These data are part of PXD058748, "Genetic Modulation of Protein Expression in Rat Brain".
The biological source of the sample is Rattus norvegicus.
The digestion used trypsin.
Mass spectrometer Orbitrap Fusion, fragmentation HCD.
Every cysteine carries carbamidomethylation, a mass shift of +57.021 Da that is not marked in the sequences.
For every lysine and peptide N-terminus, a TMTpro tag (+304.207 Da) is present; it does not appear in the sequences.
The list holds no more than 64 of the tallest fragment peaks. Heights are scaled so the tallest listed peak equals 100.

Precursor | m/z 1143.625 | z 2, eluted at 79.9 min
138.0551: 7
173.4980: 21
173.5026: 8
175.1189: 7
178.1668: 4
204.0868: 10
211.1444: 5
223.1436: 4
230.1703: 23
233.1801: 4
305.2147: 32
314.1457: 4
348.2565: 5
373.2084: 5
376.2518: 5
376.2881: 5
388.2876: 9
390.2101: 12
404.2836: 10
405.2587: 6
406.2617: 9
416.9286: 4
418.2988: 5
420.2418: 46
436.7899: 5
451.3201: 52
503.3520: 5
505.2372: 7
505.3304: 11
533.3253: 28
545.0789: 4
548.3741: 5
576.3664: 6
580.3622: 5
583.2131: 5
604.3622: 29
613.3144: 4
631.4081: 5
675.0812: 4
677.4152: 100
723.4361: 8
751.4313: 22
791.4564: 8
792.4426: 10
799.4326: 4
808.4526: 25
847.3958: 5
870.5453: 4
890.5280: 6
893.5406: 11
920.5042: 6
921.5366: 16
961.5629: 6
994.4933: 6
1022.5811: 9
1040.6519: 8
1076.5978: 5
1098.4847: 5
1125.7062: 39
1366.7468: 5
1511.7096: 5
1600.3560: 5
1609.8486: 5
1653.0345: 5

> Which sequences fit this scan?
1. DLAFGITTSGVQDPEK (99%)

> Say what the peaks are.
  451.3201 y1+ +K
  580.3622 y2+ +E
  677.4152 y3+ +P
  792.4426 y4+ +D
  920.5042 y5+ +Q
  1076.5978 y7+ +GV
  420.2418 b1+ +D
  533.3253 b2+ +L
  604.3622 b3+ +A
  751.4313 b4+ +F
  808.4526 b5+ +G
  921.5366 b6+ +I
  1022.5811 b7+ +T
  1366.7468 b11+
  1609.8486 b13+ +QD
  505.3304 a2+
  576.3664 a3+
  723.4361 a4+
  893.5406 a6+
  373.2084 internal-GITT
  305.2147 cleaved tag

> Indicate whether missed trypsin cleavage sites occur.
No missed sites.